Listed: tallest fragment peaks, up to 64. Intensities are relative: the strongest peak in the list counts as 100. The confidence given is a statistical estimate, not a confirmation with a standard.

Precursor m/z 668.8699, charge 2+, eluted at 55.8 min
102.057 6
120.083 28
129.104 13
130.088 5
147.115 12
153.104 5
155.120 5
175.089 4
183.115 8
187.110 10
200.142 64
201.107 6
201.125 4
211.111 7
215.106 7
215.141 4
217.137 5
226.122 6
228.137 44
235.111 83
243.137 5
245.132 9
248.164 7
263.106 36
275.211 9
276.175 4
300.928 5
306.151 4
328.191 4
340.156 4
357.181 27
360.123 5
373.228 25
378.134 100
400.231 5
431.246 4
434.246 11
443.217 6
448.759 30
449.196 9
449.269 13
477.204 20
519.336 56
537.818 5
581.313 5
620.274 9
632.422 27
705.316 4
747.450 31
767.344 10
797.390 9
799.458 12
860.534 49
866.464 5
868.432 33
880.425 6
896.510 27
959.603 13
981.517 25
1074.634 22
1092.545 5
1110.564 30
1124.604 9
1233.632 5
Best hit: DFDVIDIPFKK (prob. 99%)
Formula: C64H97N13O18
Calculated monoisotopic mass: 1335.7075 Da
Precursor error: +13.3 ppm
Intensity explained: 55%
Fragment matches:
- 378.134: b3
- 235.111: a2
- 519.336: y4
- 860.534: y7
- 263.106: b2
- 747.450: y6
- 120.083: F immonium
- 632.422: y5
- 373.228: int(PFK)
- 1074.634: y9
- 477.204: b4
- 959.603: y8
- 129.104: y1-H2O
- 147.115: y1
- 187.110: int(DV-CO)
- 245.132: int(PF)
- 275.211: y2
- 215.106: int(DV)
- 443.217: int(DVID)
- 130.088: y1-NH3
- 217.137: int(PF-CO)
- 537.818: y9^2
- 360.123: b3-H2O
- 705.316: b6
- 328.191: int(DVI)
- 276.175: int(FK)
Probably mixed in: NLEIAESFWTK, charge 2, m/z 669.35; its peaks: b2 228.137, y2 248.164, b3 357.181, y3 434.246, y4 581.313, y6 797.390, y7 868.432, y8 981.517, y9 1110.564

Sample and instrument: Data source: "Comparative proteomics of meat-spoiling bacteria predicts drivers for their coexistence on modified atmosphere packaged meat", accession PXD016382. Proteolytic enzyme: trypsin. The measurements used Q Exactive HF-X as the mass spectrometer and HCD for fragmentation.